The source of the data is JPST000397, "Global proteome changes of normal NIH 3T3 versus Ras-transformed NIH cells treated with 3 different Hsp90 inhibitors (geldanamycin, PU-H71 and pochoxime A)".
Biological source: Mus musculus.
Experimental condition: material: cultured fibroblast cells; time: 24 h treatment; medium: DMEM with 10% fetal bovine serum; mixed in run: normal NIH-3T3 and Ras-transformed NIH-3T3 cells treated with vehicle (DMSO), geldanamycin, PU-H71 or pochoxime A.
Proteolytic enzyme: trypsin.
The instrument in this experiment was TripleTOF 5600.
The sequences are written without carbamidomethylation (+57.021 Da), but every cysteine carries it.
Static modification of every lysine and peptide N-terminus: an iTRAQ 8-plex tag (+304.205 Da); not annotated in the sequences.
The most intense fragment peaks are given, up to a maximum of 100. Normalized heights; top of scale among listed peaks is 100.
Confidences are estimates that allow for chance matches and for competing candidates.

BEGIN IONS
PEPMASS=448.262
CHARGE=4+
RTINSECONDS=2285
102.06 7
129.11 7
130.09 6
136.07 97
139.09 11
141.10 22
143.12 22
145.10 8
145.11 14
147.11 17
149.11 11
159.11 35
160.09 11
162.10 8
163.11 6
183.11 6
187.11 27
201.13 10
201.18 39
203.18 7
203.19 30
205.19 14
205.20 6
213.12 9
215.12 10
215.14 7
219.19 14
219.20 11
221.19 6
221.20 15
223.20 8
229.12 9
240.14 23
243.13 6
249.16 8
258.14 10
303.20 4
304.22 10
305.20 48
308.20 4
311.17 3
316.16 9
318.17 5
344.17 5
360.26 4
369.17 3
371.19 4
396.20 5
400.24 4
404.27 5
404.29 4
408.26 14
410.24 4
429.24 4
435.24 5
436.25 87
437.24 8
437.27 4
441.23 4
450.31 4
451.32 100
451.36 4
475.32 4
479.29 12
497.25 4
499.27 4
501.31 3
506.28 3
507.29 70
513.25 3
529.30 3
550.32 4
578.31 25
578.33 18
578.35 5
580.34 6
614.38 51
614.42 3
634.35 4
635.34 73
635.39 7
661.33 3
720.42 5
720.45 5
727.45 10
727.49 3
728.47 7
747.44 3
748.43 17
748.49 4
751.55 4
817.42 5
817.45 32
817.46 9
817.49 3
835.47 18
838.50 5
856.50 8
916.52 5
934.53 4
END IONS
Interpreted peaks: y1 +K at 451.32, y2 +Y at 614.38, y3 +L at 727.45, y4 +E at 856.50, y7 2+ +ISV at 578.35, b1 +M at 436.25, b2 +A at 507.29, b3 +A at 578.33, b4 +G at 635.34, b5 +I at 748.43, b6 +S at 835.47, b7 +V at 934.53, y4-H2O at 838.50, b6-H2O at 817.45, b7-H2O at 916.52, a1 at 408.26, a2 at 479.29, a3 at 550.32, int(SV-CO) at 159.11, int(SV) at 187.11, int(VE) at 229.12, int(EL) at 243.13, int(GIS) at 258.14, imm. E at 102.06, imm. Y at 136.07
Assignment: MAAGISVELYK
Confidence: very strong
Modifications: only the fixed ones; Molecular formula: C67[13C]14H136N18[15N]2O22S; Bond coverage: 10 of 10; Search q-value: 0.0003; Source protein: Retinoid-inducible serine carboxypeptidase (Scpep1, Q920A5); Precursor neutral mass: 1789.019 Da; Residues the ladder does not order: none